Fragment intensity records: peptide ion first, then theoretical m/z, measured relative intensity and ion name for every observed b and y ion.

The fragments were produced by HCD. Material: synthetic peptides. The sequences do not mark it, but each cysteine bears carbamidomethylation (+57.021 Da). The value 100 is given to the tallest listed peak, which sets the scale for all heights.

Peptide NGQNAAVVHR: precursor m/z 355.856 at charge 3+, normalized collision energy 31
Masse 156.593 Int. 8 <y2(2+)>
Masse 172.072 Int. 28 <b2>
Masse 175.119 Int. 58 <y1>
Masse 206.127 Int. 20 <y3(2+)>
Masse 255.661 Int. 82 <y4(2+)>
Masse 291.180 Int. 19 <y5(2+)>
Masse 300.130 Int. 4 <b3>
Masse 312.178 Int. 63 <y2>
Masse 326.698 Int. 20 <y6(2+)>
Masse 383.720 Int. 16 <y7(2+)>
Masse 411.246 Int. 100 <y3>
Masse 447.749 Int. 3 <y8(2+)>
Masse 476.260 Int. 17 <y9(2+)>
Masse 485.210 Int. 1 <b5>
Masse 510.315 Int. 86 <y4>
Masse 556.247 Int. 1 <b6>
Masse 581.352 Int. 47 <y5>
Masse 652.389 Int. 12 <y6>
Masse 766.432 Int. 10 <y7>

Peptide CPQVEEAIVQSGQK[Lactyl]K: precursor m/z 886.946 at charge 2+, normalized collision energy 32
Masse 147.113 Int. 100 <y1>
Masse 347.229 Int. 56 <y2>
Masse 475.287 Int. 21 <y3>
Masse 532.309 Int. 47 <y4>
Masse 619.341 Int. 59 <y5>
Masse 747.400 Int. 55 <y6>
Masse 814.340 Int. 12 <b7>
Masse 846.468 Int. 64 <y7>
Masse 959.552 Int. 58 <y8>
Masse 1030.589 Int. 69 <y9>
Masse 1159.632 Int. 51 <y10>
Masse 1241.583 Int. 36 <b11>
Masse 1387.743 Int. 30 <y12>

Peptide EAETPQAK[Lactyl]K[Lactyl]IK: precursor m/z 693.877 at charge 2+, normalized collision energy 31
Masse 147.113 Int. 18 <y1>
Masse 201.087 Int. 29 <b2>
Masse 260.197 Int. 7 <y2>
Masse 330.130 Int. 21 <b3>
Masse 430.266 Int. 1 <y6(2+)>
Masse 431.177 Int. 10 <b4>
Masse 460.313 Int. 17 <y3>
Masse 478.792 Int. 80 <y7(2+)>
Masse 528.230 Int. 1 <b5>
Masse 529.316 Int. 13 <y8(2+)>
Masse 593.838 Int. 1 <y9(2+)>
Masse 629.356 Int. 5 <y10(2+)>
Masse 656.289 Int. 1 <b6>
Masse 660.429 Int. 16 <y4>
Masse 731.466 Int. 30 <y5>
Masse 859.525 Int. 10 <y6>
Masse 956.578 Int. 100 <y7>
Masse 1057.625 Int. 17 <y8>
Masse 1127.558 Int. 1 <b9>
Masse 1186.668 Int. 6 <y9>
Masse 1240.642 Int. 1 <b10>
Masse 1257.705 Int. 1 <y10>

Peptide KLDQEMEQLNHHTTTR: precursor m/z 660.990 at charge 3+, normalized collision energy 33
Masse 175.119 Int. 32 <y1>
Masse 242.186 Int. 12 <b2>
Masse 276.167 Int. 7 <y2>
Masse 308.164 Int. 13 <y5(2+)>
Masse 357.213 Int. 17 <b3>
Masse 376.694 Int. 17 <y6(2+)>
Masse 377.214 Int. 15 <y3>
Masse 433.715 Int. 7 <y7(2+)>
Masse 478.262 Int. 60 <y4>
Masse 485.272 Int. 3 <b4>
Masse 554.286 Int. 6 <y9(2+)>
Masse 614.314 Int. 8 <b5>
Masse 615.321 Int. 100 <y5>
Masse 618.808 Int. 7 <y10(2+)>
Masse 683.825 Int. 3 <b11(2+)>
Masse 684.328 Int. 26 <y11(2+)>
Masse 745.355 Int. 9 <b6>
Masse 748.849 Int. 17 <y12(2+)>
Masse 752.380 Int. 50 <y6>
Masse 802.878 Int. 3 <b13(2+)>
Masse 812.878 Int. 14 <y13(2+)>
Masse 866.423 Int. 50 <y7>
Masse 870.392 Int. 54 <y14(2+)>
Masse 874.398 Int. 18 <b7>
Masse 926.934 Int. 38 <y15(2+)>
Masse 979.507 Int. 24 <y8>
Masse 1002.456 Int. 16 <b8>
Masse 1107.565 Int. 18 <y9>
Masse 1115.540 Int. 7 <b9>
Masse 1229.583 Int. 18 <b10>
Masse 1236.608 Int. 12 <y10>
Masse 1366.642 Int. 4 <b11>
Masse 1367.648 Int. 13 <y11>
Masse 1496.691 Int. 7 <y12>

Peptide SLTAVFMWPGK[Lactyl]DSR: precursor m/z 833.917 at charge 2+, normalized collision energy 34
Masse 175.119 Int. 100 <y1>
Masse 201.123 Int. 26 <b2>
Masse 262.151 Int. 25 <y2>
Masse 302.171 Int. 12 <b3>
Masse 373.208 Int. 12 <b4>
Masse 731.368 Int. 42 <y6>
Masse 917.448 Int. 12 <y7>
Masse 1048.488 Int. 15 <y8>
Masse 1195.556 Int. 18 <y9>

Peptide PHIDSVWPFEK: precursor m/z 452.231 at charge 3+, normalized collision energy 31
Masse 147.113 Int. 20 <y1>
Masse 232.119 Int. 7 <b4(2+)>
Masse 235.119 Int. 52 <b2>
Masse 260.642 Int. 15 <y4(2+)>
Masse 276.155 Int. 25 <y2>
Masse 348.203 Int. 11 <b3>
Masse 353.682 Int. 8 <y5(2+)>
Masse 403.216 Int. 6 <y6(2+)>
Masse 423.224 Int. 20 <y3>
Masse 463.230 Int. 17 <b4>
Masse 520.277 Int. 100 <y4>
Masse 540.269 Int. 2 <b9(2+)>
Masse 550.262 Int. 29 <b5>
Masse 649.330 Int. 33 <b6>
Masse 706.356 Int. 43 <y5>
Masse 805.424 Int. 3 <y6>
Masse 835.410 Int. 5 <b7>
Masse 892.456 Int. 1 <y7>

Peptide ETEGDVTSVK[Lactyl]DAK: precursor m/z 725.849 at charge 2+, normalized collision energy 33
Masse 147.113 Int. 5 <y1>
Masse 218.150 Int. 14 <y2>
Masse 231.098 Int. 16 <b2>
Masse 333.177 Int. 22 <y3>
Masse 360.140 Int. 2 <b3>
Masse 532.189 Int. 4 <b5>
Masse 533.293 Int. 39 <y4>
Masse 631.257 Int. 2 <b6>
Masse 632.361 Int. 17 <y5>
Masse 719.393 Int. 49 <y6>
Masse 732.305 Int. 1 <b7>
Masse 820.441 Int. 100 <y7>
Masse 919.509 Int. 35 <y8>
Masse 1034.536 Int. 16 <y9>
Masse 1091.558 Int. 48 <y10>
Masse 1220.600 Int. 22 <y11>

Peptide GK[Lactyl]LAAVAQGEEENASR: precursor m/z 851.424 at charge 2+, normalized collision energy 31
Masse 175.119 Int. 18 <y1>
Masse 258.145 Int. 76 <b2>
Masse 262.151 Int. 11 <y2>
Masse 333.188 Int. 4 <y3>
Masse 371.229 Int. 34 <b3>
Masse 442.266 Int. 18 <b4>
Masse 447.231 Int. 4 <y4>
Masse 513.303 Int. 27 <b5>
Masse 576.274 Int. 9 <y5>
Masse 595.276 Int. 1 <y11(2+)>
Masse 612.372 Int. 13 <b6>
Masse 628.312 Int. 1 <b12(2+)>
Masse 630.794 Int. 2 <y12(2+)>
Masse 683.409 Int. 2 <b7>
Masse 685.333 Int. 1 <b13(2+)>
Masse 705.316 Int. 11 <y6>
Masse 811.467 Int. 2 <b8>
Masse 834.359 Int. 18 <y7>
Masse 868.489 Int. 1 <b9>
Masse 891.380 Int. 51 <y8>
Masse 1019.439 Int. 34 <y9>
Masse 1090.476 Int. 100 <y10>
Masse 1189.544 Int. 36 <y11>
Masse 1260.582 Int. 27 <y12>
Masse 1331.619 Int. 24 <y13>
Masse 1444.703 Int. 8 <y14>

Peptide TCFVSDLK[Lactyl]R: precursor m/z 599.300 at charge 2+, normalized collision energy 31
Masse 175.119 Int. 100 <y1>
Masse 262.086 Int. 3 <b2>
Masse 375.235 Int. 21 <y2>
Masse 409.154 Int. 3 <b3>
Masse 488.319 Int. 40 <y3>
Masse 595.254 Int. 5 <b5>
Masse 603.346 Int. 19 <y4>
Masse 690.378 Int. 82 <y5>
Masse 789.446 Int. 61 <y6>
Masse 936.515 Int. 67 <y7>